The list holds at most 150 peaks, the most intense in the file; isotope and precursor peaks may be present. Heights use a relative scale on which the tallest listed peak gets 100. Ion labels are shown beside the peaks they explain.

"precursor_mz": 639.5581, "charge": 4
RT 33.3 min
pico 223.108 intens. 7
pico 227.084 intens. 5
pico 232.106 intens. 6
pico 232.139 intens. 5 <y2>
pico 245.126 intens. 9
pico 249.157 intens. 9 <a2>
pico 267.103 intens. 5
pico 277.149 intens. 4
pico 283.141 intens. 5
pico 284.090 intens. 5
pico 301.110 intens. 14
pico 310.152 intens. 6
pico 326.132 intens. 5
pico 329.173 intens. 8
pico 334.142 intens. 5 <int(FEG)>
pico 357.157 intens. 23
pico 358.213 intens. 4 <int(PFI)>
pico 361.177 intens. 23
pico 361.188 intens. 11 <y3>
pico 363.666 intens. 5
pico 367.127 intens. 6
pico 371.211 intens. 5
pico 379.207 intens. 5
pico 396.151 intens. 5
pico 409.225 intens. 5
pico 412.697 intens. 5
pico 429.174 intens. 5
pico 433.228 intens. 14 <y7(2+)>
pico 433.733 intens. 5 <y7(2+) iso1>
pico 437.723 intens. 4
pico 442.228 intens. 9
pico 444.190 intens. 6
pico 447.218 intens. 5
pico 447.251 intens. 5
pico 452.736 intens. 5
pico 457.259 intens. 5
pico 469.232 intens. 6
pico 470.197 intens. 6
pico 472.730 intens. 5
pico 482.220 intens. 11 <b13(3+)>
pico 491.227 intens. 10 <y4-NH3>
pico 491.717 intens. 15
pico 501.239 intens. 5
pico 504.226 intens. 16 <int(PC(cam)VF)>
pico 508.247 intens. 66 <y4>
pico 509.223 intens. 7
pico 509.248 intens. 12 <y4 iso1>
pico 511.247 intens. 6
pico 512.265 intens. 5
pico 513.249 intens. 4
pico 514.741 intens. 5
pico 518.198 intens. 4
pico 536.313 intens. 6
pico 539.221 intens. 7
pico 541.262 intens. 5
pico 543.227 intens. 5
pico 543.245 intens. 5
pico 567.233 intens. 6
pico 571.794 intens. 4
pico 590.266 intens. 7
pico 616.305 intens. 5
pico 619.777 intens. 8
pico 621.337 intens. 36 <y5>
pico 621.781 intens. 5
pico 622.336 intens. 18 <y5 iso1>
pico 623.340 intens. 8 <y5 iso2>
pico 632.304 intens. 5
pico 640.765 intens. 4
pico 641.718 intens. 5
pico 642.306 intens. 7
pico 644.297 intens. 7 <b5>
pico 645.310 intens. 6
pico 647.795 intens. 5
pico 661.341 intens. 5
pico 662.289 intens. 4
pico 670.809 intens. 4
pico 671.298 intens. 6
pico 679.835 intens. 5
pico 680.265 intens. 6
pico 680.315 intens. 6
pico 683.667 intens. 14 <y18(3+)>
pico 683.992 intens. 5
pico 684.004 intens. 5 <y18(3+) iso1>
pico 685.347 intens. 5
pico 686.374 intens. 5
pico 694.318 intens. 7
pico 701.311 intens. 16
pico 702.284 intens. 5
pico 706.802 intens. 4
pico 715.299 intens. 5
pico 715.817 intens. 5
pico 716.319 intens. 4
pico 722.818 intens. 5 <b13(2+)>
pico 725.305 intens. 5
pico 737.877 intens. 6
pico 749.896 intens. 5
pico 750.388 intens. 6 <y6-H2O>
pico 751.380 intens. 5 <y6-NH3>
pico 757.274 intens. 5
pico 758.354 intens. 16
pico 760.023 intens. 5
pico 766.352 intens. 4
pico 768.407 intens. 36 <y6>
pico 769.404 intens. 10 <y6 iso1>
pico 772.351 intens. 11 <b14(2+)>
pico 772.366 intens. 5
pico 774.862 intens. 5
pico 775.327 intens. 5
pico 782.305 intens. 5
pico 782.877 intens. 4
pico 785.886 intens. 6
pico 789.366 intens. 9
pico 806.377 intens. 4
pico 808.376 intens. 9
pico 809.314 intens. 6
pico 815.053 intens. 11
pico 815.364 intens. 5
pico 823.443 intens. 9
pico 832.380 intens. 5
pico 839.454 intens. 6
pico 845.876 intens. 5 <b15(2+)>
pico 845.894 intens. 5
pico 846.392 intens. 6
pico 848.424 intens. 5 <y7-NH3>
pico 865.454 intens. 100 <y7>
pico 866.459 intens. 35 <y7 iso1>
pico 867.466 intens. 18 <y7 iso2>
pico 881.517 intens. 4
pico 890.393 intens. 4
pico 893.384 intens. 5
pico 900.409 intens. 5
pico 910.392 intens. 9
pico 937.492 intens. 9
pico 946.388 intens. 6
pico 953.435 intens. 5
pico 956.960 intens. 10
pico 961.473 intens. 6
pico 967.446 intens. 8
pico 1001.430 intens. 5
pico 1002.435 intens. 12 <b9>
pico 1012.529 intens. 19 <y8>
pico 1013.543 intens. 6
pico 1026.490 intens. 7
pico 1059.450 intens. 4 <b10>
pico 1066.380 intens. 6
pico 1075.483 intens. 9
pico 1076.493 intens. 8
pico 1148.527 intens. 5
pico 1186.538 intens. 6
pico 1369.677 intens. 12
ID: LYTEHGN(deam)GEGKPC(cam)VFPFIFEGR
Assignment confidence: favoured, 65%
Competing matches: LYTEHGNGEGKPC(cam)VFPFIFEGR via the M+1 peak - outside chance, 15%
Deamidation and a 13C precursor both add about 1 Da.

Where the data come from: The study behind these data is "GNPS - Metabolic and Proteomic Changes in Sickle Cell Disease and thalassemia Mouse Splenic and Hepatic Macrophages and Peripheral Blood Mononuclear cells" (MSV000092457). The sample comes from Mus musculus. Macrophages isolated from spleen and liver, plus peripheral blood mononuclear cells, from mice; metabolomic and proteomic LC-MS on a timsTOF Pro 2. Sample details: material: spleen macrophages; health: beta-thalassemia; genotype: Hbbth3/+ (heterozygous beta1/beta2 globin deletion). Peptides were produced with trypsin as the protease. Mass spectrometer used: timsTOF Pro 2.